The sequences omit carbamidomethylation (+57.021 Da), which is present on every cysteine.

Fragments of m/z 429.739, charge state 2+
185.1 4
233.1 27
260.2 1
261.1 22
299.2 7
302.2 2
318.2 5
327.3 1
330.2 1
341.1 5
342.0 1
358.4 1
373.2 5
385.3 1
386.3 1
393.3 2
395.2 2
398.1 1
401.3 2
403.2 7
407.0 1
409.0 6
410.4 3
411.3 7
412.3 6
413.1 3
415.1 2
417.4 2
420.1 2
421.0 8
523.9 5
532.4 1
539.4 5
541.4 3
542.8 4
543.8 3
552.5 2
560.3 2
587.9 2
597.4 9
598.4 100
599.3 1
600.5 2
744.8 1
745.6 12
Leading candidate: IFGLENR(+10)
Probability: 0.99
Lower-ranked matches: none
Modified residues: a heavy SILAC label on R7
Calculated mass: 857.4635 Da
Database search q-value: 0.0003
Precursor neutral mass: 857.463 Da
Order taken from the database: L4-E5
Matched peaks:
- 598.4: y5
- 233.1: a2
- 261.1: b2
- 745.6: y6
- 403.2: a4
- 299.2: y2
- 318.2: b3
- 373.2: y6²⁺
- 185.1: y1
- 541.4: y4
- 599.3: y5+i

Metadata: The specimen is from Staphylococcus aureus subsp. aureus str. Newman. Digestion: trypsin. Peptide fragmentation: CID. The fragment scans are low resolution (about ±0.5 m/z).